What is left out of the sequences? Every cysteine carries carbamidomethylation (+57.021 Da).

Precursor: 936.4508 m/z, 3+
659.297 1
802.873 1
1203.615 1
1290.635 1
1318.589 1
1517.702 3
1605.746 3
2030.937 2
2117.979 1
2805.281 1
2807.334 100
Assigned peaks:
- y13, 1290.635
- b11(2+), 659.297
- b13, 1517.702
- b14(2+), 802.873
- b18, 2030.937
- b19, 2117.979
- precursor, 2807.334
Leading candidate: SDKEQSGHYWVTVSPTDLSSASAAQR [0.60]
Neutral mass: 2806.331 Da

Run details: Septimatrevirus and Pbunavirus phages were isolated and characterized for host range against carbapenem-resistant Pseudomonas aeruginosa, cytotoxicity and cocktail stability. Proteomics was used to characterize a purified phage preparation (virion proteins); a single run is deposited. Digestion enzyme: trypsin. Data were collected on timsTOF HT.